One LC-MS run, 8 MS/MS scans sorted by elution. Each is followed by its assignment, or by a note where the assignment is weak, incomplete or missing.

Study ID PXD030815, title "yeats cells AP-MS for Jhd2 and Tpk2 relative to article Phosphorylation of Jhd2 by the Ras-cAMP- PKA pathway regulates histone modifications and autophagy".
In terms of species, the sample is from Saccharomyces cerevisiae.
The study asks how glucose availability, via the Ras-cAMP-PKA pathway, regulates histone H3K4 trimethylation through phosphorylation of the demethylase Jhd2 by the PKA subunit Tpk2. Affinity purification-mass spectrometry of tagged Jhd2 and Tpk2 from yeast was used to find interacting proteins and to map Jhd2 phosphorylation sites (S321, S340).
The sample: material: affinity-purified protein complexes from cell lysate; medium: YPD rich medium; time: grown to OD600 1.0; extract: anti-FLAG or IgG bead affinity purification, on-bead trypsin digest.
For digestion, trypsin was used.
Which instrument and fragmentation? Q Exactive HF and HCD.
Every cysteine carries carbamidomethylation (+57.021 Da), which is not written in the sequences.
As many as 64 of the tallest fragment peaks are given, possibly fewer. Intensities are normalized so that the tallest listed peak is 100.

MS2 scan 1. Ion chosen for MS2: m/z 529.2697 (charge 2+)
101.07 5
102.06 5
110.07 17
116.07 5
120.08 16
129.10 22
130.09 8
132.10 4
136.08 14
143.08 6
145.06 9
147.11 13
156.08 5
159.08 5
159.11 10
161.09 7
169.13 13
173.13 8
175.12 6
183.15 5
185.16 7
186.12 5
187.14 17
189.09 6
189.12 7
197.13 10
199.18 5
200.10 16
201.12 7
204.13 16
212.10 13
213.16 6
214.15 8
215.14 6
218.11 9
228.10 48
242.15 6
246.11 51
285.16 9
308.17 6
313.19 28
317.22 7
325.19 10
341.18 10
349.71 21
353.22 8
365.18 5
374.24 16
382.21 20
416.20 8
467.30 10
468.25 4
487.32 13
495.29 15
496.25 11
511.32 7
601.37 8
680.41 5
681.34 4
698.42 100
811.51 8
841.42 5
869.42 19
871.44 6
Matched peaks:
* 189.12 = y(2)
* 189.09 = b(2)
* 246.11 = b(3)
* 869.42 = b(8)
* 228.10 = b(3)-H2O
* 341.18 = b(4)-H2O
* 161.09 = a(2)
* 218.11 = a(3)
* 841.42 = a(8)
* 308.17 = internal GLH
* 102.06 = E immonium
* 110.07 = H immonium
* 120.08 = F immonium
First choice: STGLHPFEVA 40%

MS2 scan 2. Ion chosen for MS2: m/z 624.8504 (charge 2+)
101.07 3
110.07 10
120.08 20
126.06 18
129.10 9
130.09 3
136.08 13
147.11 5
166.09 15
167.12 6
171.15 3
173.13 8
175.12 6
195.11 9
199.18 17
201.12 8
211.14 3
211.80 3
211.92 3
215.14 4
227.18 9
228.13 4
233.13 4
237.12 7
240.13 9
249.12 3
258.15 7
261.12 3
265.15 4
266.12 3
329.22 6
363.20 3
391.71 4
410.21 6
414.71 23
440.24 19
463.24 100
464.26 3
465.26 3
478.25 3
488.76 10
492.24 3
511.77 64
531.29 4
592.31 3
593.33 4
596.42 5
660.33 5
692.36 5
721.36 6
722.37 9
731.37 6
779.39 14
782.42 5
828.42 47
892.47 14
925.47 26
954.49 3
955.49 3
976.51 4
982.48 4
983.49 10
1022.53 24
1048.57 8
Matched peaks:
* 175.12 = y(1)
* 363.20 = y(3)
* 492.24 = y(4)
* 692.36 = y(6)
* 779.39 = y(7)
* 892.47 = y(8)
* 1048.57 = y(10)
* 201.12 = b(2)
* 258.15 = b(3)
* 240.13 = b(3)-H2O
* 173.13 = a(2)
First choice: VTGVLSSLETSR 85%
Molecular formula: C52H93N15O20; Protein: ABC transporter ATP-binding protein ARB1 (ARB1, P40024); Specificity: one end was not made by the enzyme; Residues the ladder does not order: V1-T2, S7-L8, T10-S11

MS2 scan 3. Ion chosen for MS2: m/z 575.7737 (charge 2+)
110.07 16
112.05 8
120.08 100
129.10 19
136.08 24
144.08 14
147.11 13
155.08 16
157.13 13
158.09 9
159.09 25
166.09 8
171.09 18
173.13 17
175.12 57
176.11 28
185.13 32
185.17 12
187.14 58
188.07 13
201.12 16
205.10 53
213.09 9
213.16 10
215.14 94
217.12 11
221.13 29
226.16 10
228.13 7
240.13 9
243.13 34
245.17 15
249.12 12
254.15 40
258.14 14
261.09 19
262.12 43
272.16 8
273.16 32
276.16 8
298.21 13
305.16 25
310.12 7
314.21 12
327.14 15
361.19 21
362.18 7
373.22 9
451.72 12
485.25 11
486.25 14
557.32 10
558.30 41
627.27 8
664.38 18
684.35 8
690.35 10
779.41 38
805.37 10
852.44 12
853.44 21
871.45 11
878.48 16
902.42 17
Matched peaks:
* 147.11 = y(1)
* 276.16 = y(2)
* 690.35 = y(5)
* 805.37 = y(6)
* 902.42 = y(7)
* 451.72 = y(7)++
* 249.12 = b(2)
* 129.10 = y(1)-H2O
* 258.14 = y(2)-H2O
* 486.25 = y(4)-H2O
* 221.13 = a(2)
* 120.08 = F immonium
* 159.09 = W immonium
First choice: FTPDWLDEK 80%

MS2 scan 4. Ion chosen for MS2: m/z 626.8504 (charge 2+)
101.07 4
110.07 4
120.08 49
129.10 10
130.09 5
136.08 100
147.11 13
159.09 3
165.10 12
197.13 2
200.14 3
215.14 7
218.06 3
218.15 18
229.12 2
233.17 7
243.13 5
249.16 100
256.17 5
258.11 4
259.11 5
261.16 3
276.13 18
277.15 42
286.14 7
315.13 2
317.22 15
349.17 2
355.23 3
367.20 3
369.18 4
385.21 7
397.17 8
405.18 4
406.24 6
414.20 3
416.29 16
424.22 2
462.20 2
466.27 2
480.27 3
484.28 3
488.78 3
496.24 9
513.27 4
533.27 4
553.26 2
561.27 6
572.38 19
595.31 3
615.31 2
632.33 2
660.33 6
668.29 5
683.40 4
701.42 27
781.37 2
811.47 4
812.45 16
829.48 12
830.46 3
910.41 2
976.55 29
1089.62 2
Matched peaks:
* 147.11 = y(1)
* 218.15 = y(2)
* 317.22 = y(3)
* 416.29 = y(4)
* 572.38 = y(6)
* 701.42 = y(7)
* 829.48 = y(8)
* 976.55 = y(9)
* 488.78 = y(9)++
* 1089.62 = y(10)
* 277.15 = b(2)
* 424.22 = b(3)
* 129.10 = y(1)-H2O
* 130.09 = y(1)-NH3
* 200.14 = y(2)-H2O
* 811.47 = y(8)-H2O
* 812.45 = y(8)-NH3
* 406.24 = y(8)-H2O++
* 480.27 = y(9)-NH3++
* 249.16 = a(2)
* 233.17 = internal LF-CO
* 256.17 = internal GVV
* 258.11 = internal QE
* 261.16 = internal LF
* 276.13 = internal FQ
* 286.14 = internal EGV
* 315.13 = internal QEG
* 355.23 = internal GVVV
* 385.21 = internal EGVV
* 405.18 = internal FQE
* 414.20 = internal QEGV
* 462.20 = internal FQEG
* 101.07 = Q immonium
* 120.08 = F immonium
* 136.08 = Y immonium
First choice: YLFQEGVVVAK 99%
Molecular formula: C60H93N13O16; Specificity: one end was not made by the enzyme; Residues the ladder does not order: G6-V7

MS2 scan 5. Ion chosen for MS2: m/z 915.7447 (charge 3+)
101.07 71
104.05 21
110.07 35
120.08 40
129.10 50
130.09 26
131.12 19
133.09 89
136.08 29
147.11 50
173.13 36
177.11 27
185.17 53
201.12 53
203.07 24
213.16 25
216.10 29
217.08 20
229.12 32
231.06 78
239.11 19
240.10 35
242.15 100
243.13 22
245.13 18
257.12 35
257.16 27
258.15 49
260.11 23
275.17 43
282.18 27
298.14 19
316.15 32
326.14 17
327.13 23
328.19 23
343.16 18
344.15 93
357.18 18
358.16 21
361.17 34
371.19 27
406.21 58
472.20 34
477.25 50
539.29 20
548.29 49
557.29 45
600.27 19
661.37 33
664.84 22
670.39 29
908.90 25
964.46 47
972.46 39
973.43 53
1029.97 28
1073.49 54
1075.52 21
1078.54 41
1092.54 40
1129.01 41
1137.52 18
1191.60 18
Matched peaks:
* 147.11 = y(1)
* 275.17 = y(2)
* 406.21 = y(3)
* 477.25 = y(4)
* 548.29 = y(5)
* 661.37 = y(6)
* 1092.54 = y(10)
* 1191.60 = y(11)
* 664.84 = y(12)++
* 908.90 = y(16)++
* 973.43 = y(17)++
* 1029.97 = y(18)++
* 1073.49 = y(19)++
* 1137.52 = y(20)++
* 231.06 = b(2)
* 344.15 = b(3)
* 472.20 = b(4)
* 600.27 = b(5)
* 129.10 = y(1)-H2O
* 130.09 = y(1)-NH3
* 257.16 = y(2)-H2O
* 258.15 = y(2)-NH3
* 1075.52 = y(10)-NH3
* 1129.01 = y(20)-NH3++
* 203.07 = a(2)
* 316.15 = a(3)
* 173.13 = internal SI-CO
* 201.12 = internal SI
* 216.10 = internal QS
* 217.08 = internal TD
* 229.12 = internal DL
* 242.15 = internal LQ
* 243.13 = internal IE
* 257.12 = internal QQ
* 260.11 = internal MQ
* 357.18 = internal DLQ
* 371.19 = internal DIAA
* 101.07 = Q immonium
* 104.05 = M immonium
* 110.07 = H immonium
First choice: DDLQQSIEEDEDHVQSTDIAAMQK 99%
Molecular formula: C111H177N31O48S; Protein: Elongation factor 1-beta (EFB1, P32471); Specificity: one end was not made by the enzyme; Residues the ladder does not order: E9-D12, Q15-D18

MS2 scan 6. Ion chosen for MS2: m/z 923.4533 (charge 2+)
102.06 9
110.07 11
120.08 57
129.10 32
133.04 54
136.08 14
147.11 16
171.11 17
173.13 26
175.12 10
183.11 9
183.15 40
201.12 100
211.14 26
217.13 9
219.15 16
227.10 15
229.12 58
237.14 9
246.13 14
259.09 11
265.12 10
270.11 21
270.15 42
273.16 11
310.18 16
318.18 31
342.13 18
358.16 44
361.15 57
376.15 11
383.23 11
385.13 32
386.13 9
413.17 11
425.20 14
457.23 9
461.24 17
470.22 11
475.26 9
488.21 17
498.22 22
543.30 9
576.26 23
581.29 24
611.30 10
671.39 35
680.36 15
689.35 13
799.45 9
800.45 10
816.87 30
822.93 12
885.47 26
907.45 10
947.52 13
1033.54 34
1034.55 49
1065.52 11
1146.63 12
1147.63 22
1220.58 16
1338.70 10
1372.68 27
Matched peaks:
* 147.11 = y(1)
* 310.18 = y(2)
* 425.20 = y(3)
* 581.29 = y(5)
* 680.36 = y(6)
* 1065.52 = y(10)
* 171.11 = b(2)
* 318.18 = b(3)
* 129.10 = y(1)-H2O
* 102.06 = E immonium
* 120.08 = F immonium
* 136.08 = Y immonium
First choice: VAFVESFGDNVVGVDYK at M+1 80%

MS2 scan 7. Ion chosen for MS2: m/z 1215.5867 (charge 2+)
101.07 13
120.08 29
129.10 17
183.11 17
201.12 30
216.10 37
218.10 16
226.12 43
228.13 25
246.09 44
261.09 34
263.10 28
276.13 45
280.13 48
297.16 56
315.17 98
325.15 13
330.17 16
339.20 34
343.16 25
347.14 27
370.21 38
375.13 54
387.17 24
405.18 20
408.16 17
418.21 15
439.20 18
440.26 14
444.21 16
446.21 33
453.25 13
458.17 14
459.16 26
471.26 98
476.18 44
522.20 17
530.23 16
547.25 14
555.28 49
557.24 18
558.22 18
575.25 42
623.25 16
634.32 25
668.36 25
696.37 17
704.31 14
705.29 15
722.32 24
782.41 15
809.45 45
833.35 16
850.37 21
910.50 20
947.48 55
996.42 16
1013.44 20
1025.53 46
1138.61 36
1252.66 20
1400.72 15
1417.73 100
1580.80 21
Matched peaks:
* 280.13 = y(2)
* 947.48 = y(8)
* 1417.73 = y(13)
* 1580.80 = y(14)
* 201.12 = b(2)
* 315.17 = b(3)
* 446.21 = b(4)
* 575.25 = b(5)
* 722.32 = b(6)
* 850.37 = b(7)
* 1013.44 = b(8)
* 263.10 = y(2)-NH3
* 1400.72 = y(13)-NH3
* 183.11 = b(2)-H2O
* 297.16 = b(3)-H2O
* 557.24 = b(5)-H2O
* 558.22 = b(5)-NH3
* 704.31 = b(6)-H2O
* 705.29 = b(6)-NH3
* 833.35 = b(7)-NH3
* 996.42 = b(8)-NH3
* 418.21 = a(4)
* 547.25 = a(5)
* 330.17 = internal ITD
* 339.20 = internal PQI
* 343.16 = internal DIN
* 347.14 = internal TNM
* 375.13 = internal NME
* 387.17 = internal EFQ-H2O
* 405.18 = internal EFQ
* 408.16 = internal MEF
* 439.20 = internal FQY
* 444.21 = internal TDIN
* 471.26 = internal PGTSK
* 476.18 = internal TNME
* 522.20 = internal NMEF
* 555.28 = internal PQITD
* 668.36 = internal PQITDI
* 101.07 = Q immonium
* 120.08 = F immonium
First choice: VTNMEFQYPGTSKPQITDINF 90%
Molecular formula: C109H164N26O35S; Protein: Elongation factor 3A (YEF3, P16521); Specificity: one end was not made by the enzyme; Residues the ladder does not order: V1-T2, P9-K13, P14-I19, N20-F21

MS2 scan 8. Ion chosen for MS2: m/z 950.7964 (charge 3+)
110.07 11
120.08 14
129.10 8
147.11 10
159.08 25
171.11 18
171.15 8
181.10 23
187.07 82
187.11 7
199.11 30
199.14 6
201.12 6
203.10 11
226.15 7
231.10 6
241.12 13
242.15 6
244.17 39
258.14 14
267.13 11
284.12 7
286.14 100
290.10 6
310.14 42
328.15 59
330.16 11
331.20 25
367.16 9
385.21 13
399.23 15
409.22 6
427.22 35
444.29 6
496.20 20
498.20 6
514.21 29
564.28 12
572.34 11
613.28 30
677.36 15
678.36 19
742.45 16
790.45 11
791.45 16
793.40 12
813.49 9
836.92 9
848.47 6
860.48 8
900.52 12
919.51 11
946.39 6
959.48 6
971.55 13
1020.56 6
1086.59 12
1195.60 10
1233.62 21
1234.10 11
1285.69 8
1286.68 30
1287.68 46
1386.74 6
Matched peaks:
* 147.11 = y(1)
* 244.17 = y(2)
* 331.20 = y(3)
* 444.29 = y(4)
* 572.34 = y(5)
* 742.45 = y(7)
* 813.49 = y(8)
* 900.52 = y(9)
* 971.55 = y(10)
* 1086.59 = y(11)
* 187.07 = b(2)
* 286.14 = b(3)
* 385.21 = b(4)
* 129.10 = y(1)-H2O
* 226.15 = y(2)-H2O
* 159.08 = a(2)
* 258.14 = a(3)
* 242.15 = internal AGI
* 290.10 = internal SSD
* 110.07 = H immonium
* 120.08 = F immonium
First choice: DAVVSSDFLGDSHSSIFDASAGIQLSPK 90%
Molecular formula: C124H192N32O45; Protein: Glyceraldehyde-3-phosphate dehydrogenase 3 (TDH3, P00359); Specificity: one end was not made by the enzyme; Residues the ladder does not order: D1-A2, S5-F17, G22-I23